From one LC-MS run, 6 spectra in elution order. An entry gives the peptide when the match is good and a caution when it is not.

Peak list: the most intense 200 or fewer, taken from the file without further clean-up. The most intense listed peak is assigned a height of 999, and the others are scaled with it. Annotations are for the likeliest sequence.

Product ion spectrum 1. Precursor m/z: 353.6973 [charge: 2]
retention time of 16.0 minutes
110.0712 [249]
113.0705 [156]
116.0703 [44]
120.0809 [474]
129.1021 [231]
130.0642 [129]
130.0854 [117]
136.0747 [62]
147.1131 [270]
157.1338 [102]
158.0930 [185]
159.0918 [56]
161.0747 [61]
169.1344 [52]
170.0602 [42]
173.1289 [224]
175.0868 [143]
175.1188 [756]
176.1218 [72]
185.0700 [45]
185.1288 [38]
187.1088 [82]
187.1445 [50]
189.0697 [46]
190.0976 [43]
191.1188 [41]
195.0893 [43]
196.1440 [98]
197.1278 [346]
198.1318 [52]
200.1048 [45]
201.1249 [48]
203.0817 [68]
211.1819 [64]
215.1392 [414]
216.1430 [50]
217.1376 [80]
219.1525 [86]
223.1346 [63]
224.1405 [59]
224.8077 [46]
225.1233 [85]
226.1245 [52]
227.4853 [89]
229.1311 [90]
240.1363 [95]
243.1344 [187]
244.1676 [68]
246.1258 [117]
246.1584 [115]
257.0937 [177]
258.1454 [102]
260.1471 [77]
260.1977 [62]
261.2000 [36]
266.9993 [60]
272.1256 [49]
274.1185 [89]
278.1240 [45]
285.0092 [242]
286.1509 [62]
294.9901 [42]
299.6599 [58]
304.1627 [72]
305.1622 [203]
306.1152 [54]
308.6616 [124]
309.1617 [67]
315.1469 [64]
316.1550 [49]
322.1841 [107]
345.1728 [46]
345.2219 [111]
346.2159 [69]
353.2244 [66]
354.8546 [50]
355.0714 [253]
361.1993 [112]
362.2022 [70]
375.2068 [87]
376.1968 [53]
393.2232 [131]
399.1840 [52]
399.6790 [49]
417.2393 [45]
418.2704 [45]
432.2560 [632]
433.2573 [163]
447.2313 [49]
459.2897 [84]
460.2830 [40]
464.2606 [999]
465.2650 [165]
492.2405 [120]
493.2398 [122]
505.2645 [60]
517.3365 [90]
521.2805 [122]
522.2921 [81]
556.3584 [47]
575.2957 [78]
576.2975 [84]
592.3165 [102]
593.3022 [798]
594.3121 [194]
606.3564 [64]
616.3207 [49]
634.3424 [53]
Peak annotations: no assignments
Call: unidentified

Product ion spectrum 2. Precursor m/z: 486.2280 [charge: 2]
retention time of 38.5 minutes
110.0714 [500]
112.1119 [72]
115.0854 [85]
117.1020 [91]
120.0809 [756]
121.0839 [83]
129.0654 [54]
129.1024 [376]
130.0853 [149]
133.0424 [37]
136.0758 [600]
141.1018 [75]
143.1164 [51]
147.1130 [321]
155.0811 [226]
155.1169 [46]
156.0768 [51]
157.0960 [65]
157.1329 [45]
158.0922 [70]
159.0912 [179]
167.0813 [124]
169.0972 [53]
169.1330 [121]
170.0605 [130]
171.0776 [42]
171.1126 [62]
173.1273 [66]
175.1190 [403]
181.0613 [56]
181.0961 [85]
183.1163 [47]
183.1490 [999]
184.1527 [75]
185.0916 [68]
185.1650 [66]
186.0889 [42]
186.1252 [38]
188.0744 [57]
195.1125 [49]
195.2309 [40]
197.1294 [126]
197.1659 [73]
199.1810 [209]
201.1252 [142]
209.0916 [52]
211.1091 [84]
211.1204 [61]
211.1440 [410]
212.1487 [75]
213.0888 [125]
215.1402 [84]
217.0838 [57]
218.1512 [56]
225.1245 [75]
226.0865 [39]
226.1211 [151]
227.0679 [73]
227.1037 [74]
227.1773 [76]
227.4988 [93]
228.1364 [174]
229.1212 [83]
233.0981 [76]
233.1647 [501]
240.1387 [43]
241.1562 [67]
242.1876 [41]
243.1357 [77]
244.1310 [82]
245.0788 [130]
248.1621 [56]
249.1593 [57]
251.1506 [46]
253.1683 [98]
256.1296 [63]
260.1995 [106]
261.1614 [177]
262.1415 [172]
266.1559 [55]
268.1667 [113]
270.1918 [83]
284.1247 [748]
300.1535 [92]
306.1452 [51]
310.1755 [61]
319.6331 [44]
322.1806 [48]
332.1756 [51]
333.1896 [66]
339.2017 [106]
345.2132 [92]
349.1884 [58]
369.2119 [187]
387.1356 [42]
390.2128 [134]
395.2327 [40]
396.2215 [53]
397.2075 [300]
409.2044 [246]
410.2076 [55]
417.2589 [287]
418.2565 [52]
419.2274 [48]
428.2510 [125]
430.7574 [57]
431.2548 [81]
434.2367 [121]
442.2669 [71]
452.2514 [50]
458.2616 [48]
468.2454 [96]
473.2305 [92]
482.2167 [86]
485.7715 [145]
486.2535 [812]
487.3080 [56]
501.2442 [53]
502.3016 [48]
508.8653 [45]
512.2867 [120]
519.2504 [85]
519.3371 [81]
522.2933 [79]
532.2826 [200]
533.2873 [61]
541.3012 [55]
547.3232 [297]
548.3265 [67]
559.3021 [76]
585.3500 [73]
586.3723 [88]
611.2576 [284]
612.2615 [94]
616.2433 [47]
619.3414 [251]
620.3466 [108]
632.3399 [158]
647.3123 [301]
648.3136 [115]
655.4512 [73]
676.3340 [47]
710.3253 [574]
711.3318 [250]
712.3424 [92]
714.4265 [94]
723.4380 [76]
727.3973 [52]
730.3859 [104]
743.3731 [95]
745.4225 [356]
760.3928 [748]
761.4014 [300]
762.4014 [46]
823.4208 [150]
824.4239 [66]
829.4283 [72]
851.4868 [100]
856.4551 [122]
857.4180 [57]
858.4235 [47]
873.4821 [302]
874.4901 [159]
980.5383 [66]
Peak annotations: no assignments
Call: not identified

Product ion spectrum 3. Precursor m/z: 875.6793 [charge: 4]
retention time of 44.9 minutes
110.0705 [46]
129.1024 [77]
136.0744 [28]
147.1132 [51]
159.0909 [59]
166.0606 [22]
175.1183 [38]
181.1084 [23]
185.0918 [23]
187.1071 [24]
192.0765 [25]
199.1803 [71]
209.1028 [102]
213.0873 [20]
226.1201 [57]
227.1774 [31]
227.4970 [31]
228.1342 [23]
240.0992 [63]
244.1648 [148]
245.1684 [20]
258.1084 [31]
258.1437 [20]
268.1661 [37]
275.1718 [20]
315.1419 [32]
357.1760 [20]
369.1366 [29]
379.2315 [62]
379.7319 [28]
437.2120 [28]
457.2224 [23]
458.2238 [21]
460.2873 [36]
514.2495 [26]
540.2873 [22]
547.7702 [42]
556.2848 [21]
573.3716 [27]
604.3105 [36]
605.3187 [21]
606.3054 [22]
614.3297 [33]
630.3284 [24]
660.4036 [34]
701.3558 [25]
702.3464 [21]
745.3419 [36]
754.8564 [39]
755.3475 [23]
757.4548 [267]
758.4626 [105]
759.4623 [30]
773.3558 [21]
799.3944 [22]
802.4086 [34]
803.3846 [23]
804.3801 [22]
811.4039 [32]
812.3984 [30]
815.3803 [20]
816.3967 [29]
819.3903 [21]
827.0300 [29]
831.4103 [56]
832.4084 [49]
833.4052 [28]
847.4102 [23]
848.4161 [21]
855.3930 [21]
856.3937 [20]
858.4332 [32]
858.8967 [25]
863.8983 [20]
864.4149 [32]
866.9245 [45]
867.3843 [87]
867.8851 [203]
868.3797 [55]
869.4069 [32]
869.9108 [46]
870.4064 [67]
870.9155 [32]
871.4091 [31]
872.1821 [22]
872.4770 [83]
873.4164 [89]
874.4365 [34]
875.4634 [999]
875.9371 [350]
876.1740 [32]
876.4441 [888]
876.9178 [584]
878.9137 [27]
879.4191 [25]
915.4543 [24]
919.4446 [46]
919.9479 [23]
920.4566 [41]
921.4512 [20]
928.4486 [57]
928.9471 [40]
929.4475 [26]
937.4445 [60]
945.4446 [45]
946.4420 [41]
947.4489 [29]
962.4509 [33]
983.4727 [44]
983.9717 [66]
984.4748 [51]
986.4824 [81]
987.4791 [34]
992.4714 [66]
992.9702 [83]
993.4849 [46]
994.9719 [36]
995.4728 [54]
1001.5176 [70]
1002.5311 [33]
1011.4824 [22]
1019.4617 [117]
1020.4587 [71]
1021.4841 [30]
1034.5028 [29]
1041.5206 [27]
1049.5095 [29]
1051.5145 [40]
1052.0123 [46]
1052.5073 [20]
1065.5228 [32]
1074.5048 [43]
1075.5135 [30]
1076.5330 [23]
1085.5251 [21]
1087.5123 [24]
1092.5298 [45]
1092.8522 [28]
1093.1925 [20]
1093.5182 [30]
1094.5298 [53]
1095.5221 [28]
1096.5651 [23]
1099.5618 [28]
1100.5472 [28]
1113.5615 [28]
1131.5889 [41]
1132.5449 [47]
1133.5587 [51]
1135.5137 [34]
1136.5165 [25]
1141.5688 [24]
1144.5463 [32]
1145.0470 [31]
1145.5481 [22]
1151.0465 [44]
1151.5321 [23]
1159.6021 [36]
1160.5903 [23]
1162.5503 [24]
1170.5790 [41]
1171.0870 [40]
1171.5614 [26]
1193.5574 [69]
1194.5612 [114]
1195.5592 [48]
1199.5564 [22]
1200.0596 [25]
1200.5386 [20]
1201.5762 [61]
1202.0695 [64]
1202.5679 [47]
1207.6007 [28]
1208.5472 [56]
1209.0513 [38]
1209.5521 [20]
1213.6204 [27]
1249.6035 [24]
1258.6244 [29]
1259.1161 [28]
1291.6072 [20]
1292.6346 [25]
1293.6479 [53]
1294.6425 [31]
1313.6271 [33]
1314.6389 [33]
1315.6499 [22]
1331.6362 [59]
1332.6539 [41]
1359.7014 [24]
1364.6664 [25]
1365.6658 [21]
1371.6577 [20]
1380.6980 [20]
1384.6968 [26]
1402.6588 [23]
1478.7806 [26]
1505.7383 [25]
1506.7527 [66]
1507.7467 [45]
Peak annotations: no assignments
Call: unidentified

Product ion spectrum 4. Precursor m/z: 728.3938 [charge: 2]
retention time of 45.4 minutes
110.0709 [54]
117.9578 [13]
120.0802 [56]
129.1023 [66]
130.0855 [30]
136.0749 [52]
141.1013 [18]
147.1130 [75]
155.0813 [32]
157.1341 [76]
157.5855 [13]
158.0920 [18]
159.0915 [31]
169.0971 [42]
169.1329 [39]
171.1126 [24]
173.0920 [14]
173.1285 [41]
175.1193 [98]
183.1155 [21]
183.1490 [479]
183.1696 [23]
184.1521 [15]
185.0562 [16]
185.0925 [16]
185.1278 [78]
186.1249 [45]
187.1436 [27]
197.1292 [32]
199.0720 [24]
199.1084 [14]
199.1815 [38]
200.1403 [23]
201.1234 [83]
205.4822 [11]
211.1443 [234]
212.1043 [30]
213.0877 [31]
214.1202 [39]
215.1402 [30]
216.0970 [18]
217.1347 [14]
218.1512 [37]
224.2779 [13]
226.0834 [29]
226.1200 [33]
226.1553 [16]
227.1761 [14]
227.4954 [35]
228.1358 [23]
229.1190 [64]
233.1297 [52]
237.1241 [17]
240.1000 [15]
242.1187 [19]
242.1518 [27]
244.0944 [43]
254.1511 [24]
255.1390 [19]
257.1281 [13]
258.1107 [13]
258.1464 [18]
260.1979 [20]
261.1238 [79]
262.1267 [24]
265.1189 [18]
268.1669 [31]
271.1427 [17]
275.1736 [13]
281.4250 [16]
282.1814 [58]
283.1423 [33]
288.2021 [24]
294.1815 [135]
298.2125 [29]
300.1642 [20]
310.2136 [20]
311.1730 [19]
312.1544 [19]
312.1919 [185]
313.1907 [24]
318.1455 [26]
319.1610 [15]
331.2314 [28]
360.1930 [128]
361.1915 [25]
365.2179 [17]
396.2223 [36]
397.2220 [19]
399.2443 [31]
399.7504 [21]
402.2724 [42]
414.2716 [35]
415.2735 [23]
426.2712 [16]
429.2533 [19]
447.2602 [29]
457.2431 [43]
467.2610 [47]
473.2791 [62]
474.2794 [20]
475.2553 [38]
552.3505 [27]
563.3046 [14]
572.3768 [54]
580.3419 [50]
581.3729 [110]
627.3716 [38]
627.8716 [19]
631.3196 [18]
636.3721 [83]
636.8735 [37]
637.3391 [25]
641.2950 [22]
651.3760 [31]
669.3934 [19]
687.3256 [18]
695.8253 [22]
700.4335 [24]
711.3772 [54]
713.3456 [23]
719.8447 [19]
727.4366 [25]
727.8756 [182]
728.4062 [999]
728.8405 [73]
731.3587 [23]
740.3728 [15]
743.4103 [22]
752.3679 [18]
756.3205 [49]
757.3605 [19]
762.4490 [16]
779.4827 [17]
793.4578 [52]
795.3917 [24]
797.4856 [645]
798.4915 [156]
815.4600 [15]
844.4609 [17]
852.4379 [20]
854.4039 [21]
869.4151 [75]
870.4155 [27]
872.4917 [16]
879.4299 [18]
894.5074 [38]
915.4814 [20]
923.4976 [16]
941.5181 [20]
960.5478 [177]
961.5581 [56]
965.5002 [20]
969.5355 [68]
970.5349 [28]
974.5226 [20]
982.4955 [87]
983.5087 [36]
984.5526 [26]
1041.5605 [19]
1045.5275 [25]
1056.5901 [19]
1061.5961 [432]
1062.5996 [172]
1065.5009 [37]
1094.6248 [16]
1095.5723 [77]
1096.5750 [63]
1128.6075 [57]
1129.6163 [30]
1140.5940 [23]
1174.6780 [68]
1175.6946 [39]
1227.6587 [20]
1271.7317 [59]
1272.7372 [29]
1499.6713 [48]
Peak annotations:
y1 +R	175.1193
y5	581.3729
y7 +PD	793.4578
y8 +T	894.5074
y10 +SF	1128.6075
b2 +EV	229.1190
y1-NH3	158.0920
a2	201.1234
immonium F	120.0802
y10 isotope	1129.6163
Call: EVVSFTPDPLPVR
Confidence in the match: tentative
Probable second peptide in the scan: LAPITYPQGLALAK/2 at m/z 728.43, with y1 147.1130, b2 185.1278, y2 218.1512, b3 282.1814, y4 402.2724, y6 572.3768, y7 700.4335, y8 797.4856, y9 960.5478, y10 1061.5961, y11 1174.6780, y12 1271.7317

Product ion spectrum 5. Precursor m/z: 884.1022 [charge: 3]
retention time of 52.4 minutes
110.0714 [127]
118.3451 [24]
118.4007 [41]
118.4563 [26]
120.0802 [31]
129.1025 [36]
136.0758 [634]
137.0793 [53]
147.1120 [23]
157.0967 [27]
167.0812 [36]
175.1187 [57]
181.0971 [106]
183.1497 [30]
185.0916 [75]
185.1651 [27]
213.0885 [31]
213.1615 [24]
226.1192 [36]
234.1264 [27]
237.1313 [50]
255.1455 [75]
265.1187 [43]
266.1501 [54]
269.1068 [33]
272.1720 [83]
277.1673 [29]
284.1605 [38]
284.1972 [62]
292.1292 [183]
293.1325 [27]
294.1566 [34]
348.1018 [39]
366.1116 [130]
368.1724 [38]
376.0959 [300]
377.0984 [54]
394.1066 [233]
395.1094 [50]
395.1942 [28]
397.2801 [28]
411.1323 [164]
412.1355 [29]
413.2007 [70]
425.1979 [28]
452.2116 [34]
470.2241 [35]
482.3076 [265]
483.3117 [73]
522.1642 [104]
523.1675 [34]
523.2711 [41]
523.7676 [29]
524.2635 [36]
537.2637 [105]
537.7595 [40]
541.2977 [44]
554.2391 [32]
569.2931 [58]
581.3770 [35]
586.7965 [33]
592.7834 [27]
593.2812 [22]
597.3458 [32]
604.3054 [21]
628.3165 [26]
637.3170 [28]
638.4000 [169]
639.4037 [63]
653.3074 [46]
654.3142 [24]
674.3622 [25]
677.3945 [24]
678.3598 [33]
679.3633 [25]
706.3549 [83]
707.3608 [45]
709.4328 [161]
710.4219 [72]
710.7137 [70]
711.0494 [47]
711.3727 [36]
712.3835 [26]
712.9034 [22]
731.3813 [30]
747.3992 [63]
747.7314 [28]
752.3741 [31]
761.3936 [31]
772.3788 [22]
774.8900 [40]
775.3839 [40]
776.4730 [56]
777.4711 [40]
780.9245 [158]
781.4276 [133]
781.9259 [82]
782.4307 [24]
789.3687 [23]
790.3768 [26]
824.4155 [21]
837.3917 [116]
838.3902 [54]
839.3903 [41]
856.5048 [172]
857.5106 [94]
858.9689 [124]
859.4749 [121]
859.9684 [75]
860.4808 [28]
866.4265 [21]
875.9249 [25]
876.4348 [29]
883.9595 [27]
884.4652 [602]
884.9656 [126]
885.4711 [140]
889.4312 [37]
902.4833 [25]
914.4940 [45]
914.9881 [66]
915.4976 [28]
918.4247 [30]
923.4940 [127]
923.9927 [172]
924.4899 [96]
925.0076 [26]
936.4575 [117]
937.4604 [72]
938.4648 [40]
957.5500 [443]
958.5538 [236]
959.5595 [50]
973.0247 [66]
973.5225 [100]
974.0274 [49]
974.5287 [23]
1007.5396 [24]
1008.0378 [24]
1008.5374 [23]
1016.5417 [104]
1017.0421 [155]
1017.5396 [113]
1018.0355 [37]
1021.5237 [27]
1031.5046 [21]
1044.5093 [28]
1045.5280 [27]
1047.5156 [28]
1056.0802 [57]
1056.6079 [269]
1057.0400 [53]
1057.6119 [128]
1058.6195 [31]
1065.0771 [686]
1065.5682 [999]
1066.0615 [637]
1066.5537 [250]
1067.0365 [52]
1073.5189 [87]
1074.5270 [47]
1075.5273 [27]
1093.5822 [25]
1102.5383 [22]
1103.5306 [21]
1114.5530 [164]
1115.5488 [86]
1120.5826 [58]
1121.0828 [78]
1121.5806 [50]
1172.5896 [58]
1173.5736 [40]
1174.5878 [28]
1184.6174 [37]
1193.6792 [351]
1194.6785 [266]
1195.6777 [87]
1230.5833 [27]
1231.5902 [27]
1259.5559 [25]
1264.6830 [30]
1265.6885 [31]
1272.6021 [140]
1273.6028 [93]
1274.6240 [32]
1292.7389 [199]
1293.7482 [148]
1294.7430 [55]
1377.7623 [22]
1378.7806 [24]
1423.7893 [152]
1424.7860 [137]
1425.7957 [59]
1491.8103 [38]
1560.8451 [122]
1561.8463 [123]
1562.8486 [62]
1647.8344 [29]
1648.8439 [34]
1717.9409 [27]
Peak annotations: no assignments
Call: none found

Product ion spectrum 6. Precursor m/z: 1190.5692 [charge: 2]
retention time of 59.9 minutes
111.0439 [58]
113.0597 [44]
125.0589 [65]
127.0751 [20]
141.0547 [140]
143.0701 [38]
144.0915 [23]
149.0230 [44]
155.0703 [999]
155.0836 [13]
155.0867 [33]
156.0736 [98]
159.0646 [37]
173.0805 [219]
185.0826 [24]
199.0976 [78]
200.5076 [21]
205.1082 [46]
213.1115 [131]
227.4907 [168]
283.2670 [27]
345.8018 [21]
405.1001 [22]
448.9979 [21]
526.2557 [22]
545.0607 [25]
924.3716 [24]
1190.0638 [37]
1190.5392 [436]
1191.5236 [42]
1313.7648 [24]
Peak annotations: no assignments
Call: no confident match

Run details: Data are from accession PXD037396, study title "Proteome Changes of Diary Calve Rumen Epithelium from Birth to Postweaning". The sample originates from Bos taurus. The peptides result from digestion with trypsin. Spectra were acquired by HCD fragmentation; the instrument was Q Exactive HF.